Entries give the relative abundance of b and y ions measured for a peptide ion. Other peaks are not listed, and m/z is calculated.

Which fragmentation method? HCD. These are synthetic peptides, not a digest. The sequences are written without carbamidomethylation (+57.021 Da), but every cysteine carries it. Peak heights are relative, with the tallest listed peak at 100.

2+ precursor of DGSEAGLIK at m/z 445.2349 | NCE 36
  (147.1128 78) = y1
  (173.0557 58) = b2
  (260.0877 13) = b3
  (260.1969 86) = y2
  (359.2107 1) = y7^2
  (373.2809 11) = y3
  (430.3024 56) = y4
  (501.3395 100) = y5
  (517.1889 1) = b6
  (630.3821 39) = y6
  (717.4141 24) = y7
  (774.4356 6) = y8

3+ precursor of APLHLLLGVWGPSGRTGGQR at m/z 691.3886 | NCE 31
  (169.0972 16) = b2
  (175.1190 13) = y1
  (282.1812 4) = b3
  (419.2401 21) = b4
  (458.2414 4) = y9^2
  (486.7521 10) = y10^2
  (518.2681 2) = y5
  (532.3242 19) = b5
  (579.7917 12) = y11^2
  (629.3260 9) = y12^2
  (645.4083 12) = b6
  (657.8367 59) = y13^2
  (714.3787 58) = y14^2
  (758.4923 8) = b7
  (770.9208 98) = y15^2
  (815.5138 3) = b8
  (827.4628 100) = y16^2
  (828.4727 17) = b16^2
  (895.9922 41) = y17^2
  (952.5343 27) = y18^2

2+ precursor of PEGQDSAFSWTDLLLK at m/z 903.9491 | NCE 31
  (147.1128 44) = y1
  (227.1026 100) = b2
  (260.1969 65) = y2
  (284.1241 40) = b3
  (373.2809 37) = y3
  (412.1827 57) = b4
  (486.3650 42) = y4
  (527.2096 91) = b5
  (601.3920 21) = y5
  (614.2416 17) = b6
  (685.2787 28) = b7
  (698.3614 6) = y12^2
  (702.4396 38) = y6
  (762.3907 2) = y13^2
  (832.3472 34) = b8
  (855.4227 2) = y15^2
  (888.5189 32) = y7
  (919.3792 16) = b9
  (975.5510 74) = y8
  (1105.4585 5) = b10
  (1122.6194 72) = y9
  (1193.6565 36) = y10
  (1206.5062 4) = b11
  (1280.6885 47) = y11
  (1321.5331 37) = b12
  (1395.7155 43) = y12
  (1434.6172 13) = b13
  (1523.7740 5) = y13
  (1547.7013 8) = b14
  (1580.7955 39) = y14
  (1660.7853 1) = b15
  (1709.8381 5) = y15

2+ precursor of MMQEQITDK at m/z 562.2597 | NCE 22
  (147.1128 9) = y1
  (262.1397 9) = y2
  (263.0883 42) = b2
  (363.1874 19) = y3
  (391.1468 18) = b3
  (431.2193 28) = y7^2
  (476.2715 9) = y4
  (496.7395 31) = y8^2
  (520.1894 8) = b4
  (604.3301 11) = y5
  (648.2480 7) = b5
  (733.3727 35) = y6
  (761.3320 9) = b6
  (861.4312 100) = y7
  (977.4067 2) = b8
  (992.4717 26) = y8

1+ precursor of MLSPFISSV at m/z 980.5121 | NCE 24
  (205.1183 1) = y2
  (245.1318 6) = b2
  (292.1503 1) = y3
  (332.1638 8) = b3
  (405.2344 3) = y4
  (429.2166 1) = b4
  (552.3028 1) = y5
  (576.2850 27) = b5
  (649.3555 100) = y6
  (689.3691 75) = b6
  (736.3876 34) = y7
  (776.4011 26) = b7
  (849.4716 1) = y8
  (863.4332 13) = b8

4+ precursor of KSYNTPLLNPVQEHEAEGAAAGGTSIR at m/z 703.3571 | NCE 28
  (175.1190 7) = y1
  (216.1343 4) = b2
  (331.1850 11) = y7^2
  (366.7036 4) = y8^2
  (375.2350 8) = y3
  (459.2582 3) = b8^2
  (476.2827 6) = y4
  (516.2797 5) = b9^2
  (533.3042 30) = y5
  (590.3256 100) = y6
  (594.2882 9) = b5
  (595.2940 4) = y13^2
  (631.9731 2) = y19^3
  (661.3628 41) = y7
  (669.9972 9) = b18^3
  (691.3409 5) = b6
  (732.3999 16) = y8
  (792.3741 7) = y16^2
  (803.4370 4) = y9
  (804.4250 12) = b7
  (879.4365 5) = b26^3
  (890.4346 21) = y18^2
  (911.4601 5) = b16^2
  (917.5091 8) = b8
  (947.4561 12) = y19^2
  (975.9814 5) = b17^2
  (1004.4922 33) = b18^2
  (1031.5520 11) = b9
  (1040.0107 32) = b19^2
  (1075.5293 28) = b20^2

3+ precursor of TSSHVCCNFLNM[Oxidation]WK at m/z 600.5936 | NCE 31
  (147.1128 29) = y1
  (189.0870 9) = b2
  (333.1921 37) = y2
  (413.1779 22) = b4
  (473.6789 23) = b8^2
  (480.2275 26) = y3
  (512.2463 32) = b5
  (547.2131 27) = b9^2
  (594.2704 100) = y4
  (672.2770 36) = b6
  (707.3545 98) = y5
  (832.3076 10) = b7
  (854.4229 26) = y6
  (946.3506 49) = b8
  (968.4658 7) = y7
  (1093.4189 11) = b9

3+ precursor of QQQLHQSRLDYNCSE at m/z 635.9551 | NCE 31
  (148.0604 91) = y1
  (235.0925 100) = y2
  (257.1244 15) = b2
  (385.1830 7) = b3
  (395.1231 22) = y3
  (498.2671 2) = b4
  (617.8180 22) = b10^2
  (699.3497 36) = b11^2
  (756.3711 87) = b12^2
  (836.3865 31) = b13^2
  (879.9025 14) = b14^2

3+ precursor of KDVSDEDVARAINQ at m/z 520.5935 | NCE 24
  (147.0764 32) = y1
  (244.1292 1) = b2
  (261.1194 22) = y2
  (337.6532 2) = b6^2
  (343.1976 4) = b3
  (386.2272 2) = y7^2
  (395.1667 7) = b7^2
  (430.2296 2) = b4
  (444.7009 3) = b8^2
  (480.2195 1) = b9^2
  (545.2566 9) = b5
  (558.2700 12) = b10^2
  (593.7886 31) = b11^2
  (601.3416 6) = y5
  (650.3306 81) = b12^2
  (672.3787 20) = y6
  (674.2991 7) = b6
  (707.3521 100) = b13^2
  (771.4471 2) = y7
  (789.3261 44) = b7
  (886.4741 2) = y8
  (888.3945 5) = b8

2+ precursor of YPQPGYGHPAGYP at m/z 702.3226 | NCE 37
  (116.0706 89) = y1
  (261.1234 60) = b2
  (279.1339 14) = y2
  (336.1554 2) = y3
  (389.1819 100) = b3
  (407.1925 5) = y4
  (450.7036 21) = b8^2
  (499.2299 4) = b9^2
  (504.2453 35) = y5
  (508.2352 3) = y10^2
  (534.7485 7) = b10^2
  (543.2562 7) = b5
  (563.2593 17) = b11^2
  (641.3042 7) = y6
  (698.3256 5) = y7
  (706.3195 3) = b6
  (763.3409 12) = b7
  (861.3890 2) = y8
  (900.3999 100) = b8
  (918.4105 9) = y9
  (997.4526 3) = b9
  (1015.4632 55) = y10
  (1125.5112 10) = b11

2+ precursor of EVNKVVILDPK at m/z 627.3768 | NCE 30
  (147.1128 5) = y1
  (229.1183 3) = b2
  (244.1656 100) = y2
  (343.1612 2) = b3
  (359.1925 3) = y3
  (471.2562 4) = b4
  (472.2766 3) = y4
  (513.3213 5) = y9^2
  (562.8555 1) = y10^2
  (570.3246 10) = b5
  (585.3607 5) = y5
  (669.3930 8) = b6
  (684.4291 10) = y6
  (782.4771 10) = b7
  (783.4974 13) = y7
  (895.5612 3) = b8
  (911.5924 4) = y8
  (1010.5881 26) = b9
  (1025.6354 5) = y9

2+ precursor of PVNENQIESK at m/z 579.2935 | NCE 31
  (147.1128 12) = y1
  (197.1284 51) = b2
  (234.1448 39) = y2
  (311.1714 16) = b3
  (363.1874 16) = y3
  (440.2140 10) = b4
  (476.2715 9) = y4
  (481.2329 2) = y8^2
  (530.7671 2) = y9^2
  (554.2569 7) = b5
  (604.3301 5) = y5
  (682.3155 12) = b6
  (718.3730 17) = y6
  (795.3995 5) = b7
  (847.4156 14) = y7
  (924.4421 6) = b8
  (961.4585 100) = y8
  (1060.5270 28) = y9

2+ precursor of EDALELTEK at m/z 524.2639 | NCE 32
  (147.1128 15) = y1
  (245.0768 21) = b2
  (276.1554 17) = y2
  (316.1139 11) = b3
  (366.7105 4) = y6^2
  (377.2031 44) = y3
  (402.2291 1) = y7^2
  (429.1980 3) = b4
  (490.2871 54) = y4
  (558.2406 1) = b5
  (619.3297 100) = y5
  (732.4138 39) = y6
  (803.4509 30) = y7
  (918.4778 9) = y8

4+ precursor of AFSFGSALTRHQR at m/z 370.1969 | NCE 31
  (175.1190 45) = y1
  (219.1128 12) = b2
  (220.6219 7) = y3^2
  (303.1775 8) = y2
  (349.1963 22) = y5^2
  (405.7383 50) = y6^2
  (440.2365 18) = y3
  (441.2568 37) = y7^2
  (484.7729 18) = y8^2
  (513.2836 100) = y9^2
  (586.8178 25) = y10^2
  (630.3338 13) = y11^2